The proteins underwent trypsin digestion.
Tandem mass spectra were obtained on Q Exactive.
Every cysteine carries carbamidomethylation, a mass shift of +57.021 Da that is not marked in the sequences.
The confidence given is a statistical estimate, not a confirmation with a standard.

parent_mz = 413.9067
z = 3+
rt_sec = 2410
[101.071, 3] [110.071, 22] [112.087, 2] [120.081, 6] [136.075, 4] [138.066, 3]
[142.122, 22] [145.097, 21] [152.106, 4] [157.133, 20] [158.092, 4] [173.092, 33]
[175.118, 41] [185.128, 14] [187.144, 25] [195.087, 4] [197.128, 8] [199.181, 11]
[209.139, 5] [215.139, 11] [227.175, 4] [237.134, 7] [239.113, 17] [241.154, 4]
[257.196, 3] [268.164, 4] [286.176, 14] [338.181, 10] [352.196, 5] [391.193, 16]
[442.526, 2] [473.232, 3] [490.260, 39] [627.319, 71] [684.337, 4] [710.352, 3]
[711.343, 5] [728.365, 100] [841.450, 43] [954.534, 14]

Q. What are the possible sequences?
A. ITALITHVTDR
Est. probability: 99%

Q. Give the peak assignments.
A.
728.37 → y6
627.32 → y5
841.45 → y7
175.12 → y1
490.26 → y4
173.09 → internal TA
187.14 → a2
110.07 → Imm-H
145.10 → internal TA-CO
157.13 → internal AL-CO
239.11 → internal TH
391.19 → y3
954.53 → y8
185.13 → internal AL
286.18 → b3
215.14 → b2
199.18 → internal LI-CO
338.18 → internal THV
197.13 → b2-H2O
237.13 → internal HV
352.20 → internal ITH
209.14 → internal HV-CO
711.34 → y6-NH3
268.16 → b3-H2O
227.18 → internal LI
158.09 → y1-NH3
710.35 → y6-H2O
473.23 → y4-NH3
112.09 → Imm-R-NH3

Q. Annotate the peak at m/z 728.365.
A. Identity of m/z 728.365: y6 - the last 6 residues (THVTDR), charge 1+.

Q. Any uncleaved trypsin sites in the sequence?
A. There are none.

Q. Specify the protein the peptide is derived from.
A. dTDP-glucose 4,6-dehydratase (HMPREF9195_00264, A0AA87NRH7, Treponema medium), residues 293 to 303.